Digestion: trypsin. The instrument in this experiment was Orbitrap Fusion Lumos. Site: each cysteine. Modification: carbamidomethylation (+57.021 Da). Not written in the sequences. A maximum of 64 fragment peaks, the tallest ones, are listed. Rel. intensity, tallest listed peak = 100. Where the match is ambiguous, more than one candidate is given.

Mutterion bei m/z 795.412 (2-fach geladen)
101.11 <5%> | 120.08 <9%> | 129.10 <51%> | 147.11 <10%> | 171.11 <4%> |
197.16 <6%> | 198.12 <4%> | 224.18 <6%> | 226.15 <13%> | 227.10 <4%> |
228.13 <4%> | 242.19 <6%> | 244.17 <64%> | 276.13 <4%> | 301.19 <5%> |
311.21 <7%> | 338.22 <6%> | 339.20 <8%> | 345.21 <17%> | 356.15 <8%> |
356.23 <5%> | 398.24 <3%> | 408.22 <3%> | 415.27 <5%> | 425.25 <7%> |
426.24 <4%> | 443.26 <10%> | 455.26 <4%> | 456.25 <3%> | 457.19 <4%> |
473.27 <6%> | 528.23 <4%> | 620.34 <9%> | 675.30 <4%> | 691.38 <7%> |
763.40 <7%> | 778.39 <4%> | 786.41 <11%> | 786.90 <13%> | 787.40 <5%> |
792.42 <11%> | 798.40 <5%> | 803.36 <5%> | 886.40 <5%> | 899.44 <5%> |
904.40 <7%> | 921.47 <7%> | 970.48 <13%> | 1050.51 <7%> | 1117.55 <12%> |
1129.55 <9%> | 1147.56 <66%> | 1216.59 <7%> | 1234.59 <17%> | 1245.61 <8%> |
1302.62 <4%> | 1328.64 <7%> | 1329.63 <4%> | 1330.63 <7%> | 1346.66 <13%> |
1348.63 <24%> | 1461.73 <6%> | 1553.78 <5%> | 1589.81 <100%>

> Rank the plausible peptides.
KLNSPEETAFQTPK
Confidence: 99%

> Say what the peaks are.
a1	101.11
immonium F	120.08
y1-H2O	129.10
y1	147.11
b2-H2O	224.18
y2-H2O	226.15
internal PE	227.10
internal LN	228.13
b2	242.19
y2	244.17
internal FQ	276.13
b3-H2O	338.22
b3-NH3	339.20
y3	345.21
internal PEE	356.15
b3	356.23
a4	415.27
b4-H2O	425.25
b4-NH3	426.24
b4	443.26
y4-H2O	455.26
y4-NH3	456.25
internal PEET	457.19
y4	473.27
internal PEETA	528.23
y5	620.34
y6	691.38
precursor-H2O 2+	786.41
precursor-NH3 2+	786.90
y7	792.42
b7	798.40
b8	899.44
y8	921.47
b9	970.48
y9	1050.51
b10	1117.55
y10-H2O	1129.55
y10	1147.56
y11-H2O	1216.59
y11	1234.59
b11	1245.61
b12-H2O	1328.64
b12-NH3	1329.63
y12-H2O	1330.63
b12	1346.66
y12	1348.63
y13	1461.73
precursor	1589.81

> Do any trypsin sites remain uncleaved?
The count is 1, after K1.

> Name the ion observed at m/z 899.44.
At m/z 899.44: b8, corresponding to the first 8 residues (KLNSPEET), charge 1+.